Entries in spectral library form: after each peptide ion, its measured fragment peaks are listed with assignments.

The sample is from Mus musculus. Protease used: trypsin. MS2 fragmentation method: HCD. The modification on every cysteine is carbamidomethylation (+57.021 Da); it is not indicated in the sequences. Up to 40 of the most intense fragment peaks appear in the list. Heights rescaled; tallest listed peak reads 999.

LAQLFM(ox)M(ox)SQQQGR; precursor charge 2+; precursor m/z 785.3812
(101.07 599) immonium Q
(112.05 476)
(120.08 217) immonium F
(129.10 175)
(136.06 880)
(152.06 326)
(157.13 150) a2
(175.12 190) y1
(185.13 322) b2
(200.10 180) internal AQ
(214.16 206)
(232.14 422) y2
(303.98 999)
(306.05 62)
(312.05 64)
(313.19 860) b3
(330.06 101)
(360.20 266) y3
(398.28 76) a4
(426.27 98) b4
(428.23 210)
(488.26 192) y4
(572.75 93) y9++
(616.32 246) y5
(652.31 214)
(684.32 86) y11-H2O++
(684.82 173)
(703.35 413) y6
(761.14 185)
(761.18 87)
(850.38 366) y7
(933.42 425) y8-CH4SO
(997.42 378) y8
(1016.49 276)
(1080.49 696) y9-CH4SO
(1129.58 67)
(1144.49 587) y9
(1193.57 286) y10-CH4SO
(1257.57 94) y10
(1389.63 63)
Chance of being right: 0.99

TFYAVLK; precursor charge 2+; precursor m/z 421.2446
(101.07 82)
(120.08 319) immonium F
(129.10 157) y1-H2O
(130.09 78) y1-NH3
(136.06 32)
(136.08 100) immonium Y
(143.12 77) internal AV-CO
(147.11 160) y1
(171.11 66) internal AV
(173.13 42)
(175.12 87)
(176.11 48)
(177.10 77)
(185.17 227) internal VL-CO
(210.03 47)
(210.04 112)
(213.16 154) internal VL
(221.13 999) a2
(233.16 31)
(235.11 151) internal YA
(242.19 35) y2-H2O
(249.12 78) b2
(260.20 188) y2
(289.15 36)
(303.97 45)
(334.18 180) internal YAV
(359.26 54) y3
(382.18 48) internal FYA
(416.26 65)
(430.30 113) y4
(472.29 128)
(529.35 110)
(571.36 60)
(580.27 52)
(593.37 440) y5
(628.41 377)
(672.40 122)
(727.48 53)
(740.44 68) y6
(743.44 52)
Chance of being right: 0.99

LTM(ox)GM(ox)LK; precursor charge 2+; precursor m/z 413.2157
(104.05 81) immonium M
(125.11 135)
(129.10 209) y1-H2O
(130.09 83) y1-NH3
(136.06 188)
(142.12 424)
(145.10 82)
(147.11 206) y1
(152.11 201)
(169.13 164)
(175.12 140)
(187.14 786) a2
(209.86 79)
(209.86 311)
(214.05 80)
(215.14 321) b2
(260.20 112) y2
(274.15 115) y5-CH4SO++
(288.10 91)
(303.98 111)
(306.15 77) y5++
(307.65 72)
(315.67 77)
(324.67 178) y6-CH4SO++
(329.67 109)
(352.10 71) internal M(ox)GM(ox)
(356.67 389) y6++
(400.26 230) y4-CH4SO
(404.21 71) parent-H2O++
(464.25 592) y4
(483.29 275)
(547.29 999) y5-CH4SO
(584.34 241)
(611.29 821) y5
(630.33 73)
(648.34 903) y6-CH4SO
(658.32 160)
(694.33 89) y6-H2O
(712.34 649) y6
(722.32 104)
Chance of being right: 0.99